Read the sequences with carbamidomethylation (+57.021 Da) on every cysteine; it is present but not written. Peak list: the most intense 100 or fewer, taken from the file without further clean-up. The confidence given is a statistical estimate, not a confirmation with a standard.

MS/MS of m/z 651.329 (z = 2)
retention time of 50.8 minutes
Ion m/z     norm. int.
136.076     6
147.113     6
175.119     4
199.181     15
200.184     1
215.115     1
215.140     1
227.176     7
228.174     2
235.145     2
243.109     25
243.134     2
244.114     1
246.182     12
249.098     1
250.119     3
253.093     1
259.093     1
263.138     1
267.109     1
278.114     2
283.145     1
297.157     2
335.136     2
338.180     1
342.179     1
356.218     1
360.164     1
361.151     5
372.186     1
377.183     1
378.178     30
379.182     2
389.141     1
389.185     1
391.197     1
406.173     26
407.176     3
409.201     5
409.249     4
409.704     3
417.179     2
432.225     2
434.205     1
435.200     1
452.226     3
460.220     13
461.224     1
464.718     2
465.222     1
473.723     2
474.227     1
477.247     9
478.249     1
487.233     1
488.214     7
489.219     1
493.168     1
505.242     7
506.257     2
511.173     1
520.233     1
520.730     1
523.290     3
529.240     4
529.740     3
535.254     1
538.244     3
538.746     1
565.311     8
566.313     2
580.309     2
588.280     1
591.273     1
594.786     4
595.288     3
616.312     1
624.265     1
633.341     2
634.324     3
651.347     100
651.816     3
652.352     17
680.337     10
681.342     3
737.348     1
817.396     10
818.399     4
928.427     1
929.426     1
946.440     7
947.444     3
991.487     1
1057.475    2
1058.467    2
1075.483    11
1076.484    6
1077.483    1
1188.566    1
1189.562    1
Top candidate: LLEEHDLNYR
Match confidence: confident, 99%
Runners-up: none in contention
Modified residues: none; Theoretical neutral mass: 1300.6412 Da; Intensity explained: 31%; Cleavages seen: 9 of 9; Protein match: Uncharacterized protein (101739385, A0A8R2DKW3); Protein positions: 28-37; Taxon: Bombyx mori; Precursor neutral mass: 1300.643 Da
Ions assigned:
- y1, 175.119
- y2, 338.180
- y3, 452.226
- y4, 565.311
- y5, 680.337
- y6, 817.396
- y6++, 409.201
- y7, 946.440
- y7++, 473.723
- y8, 1075.483
- y8++, 538.244
- y9, 1188.566
- y9++, 594.786
- b2, 227.176
- b3, 356.218
- b6, 737.348
- y3-NH3, 435.200
- y7-H2O, 928.427
- y7-H2O++, 464.718
- y8-H2O, 1057.475
- y8-H2O++, 529.240
- a2, 199.181
- LNY internal, 391.197
- immonium Y, 136.076
- a2 isotope, 200.184
- y6++ isotope, 409.704
- y7-H2O++ isotope, 465.222
- y7++ isotope, 474.227
- y8-H2O++ isotope, 529.740
- y8++ isotope, 538.746
- y4 isotope, 566.313
- y9++ isotope, 595.288
- y5 isotope, 681.342
- y6 isotope, 818.399
- y7-H2O isotope, 929.426
- y7 isotope, 947.444
- y8 isotope, 1076.484
- y8 2nd isotope, 1077.483
- y9 isotope, 1189.562

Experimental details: The sample was prepared from Bombyx mori. Experimental condition: material: whole animal; time: pupa, day 3 post-pupation; stage: pupa. Peptides were produced with trypsin as the protease. Measured on Orbitrap Exploris 480 (HCD).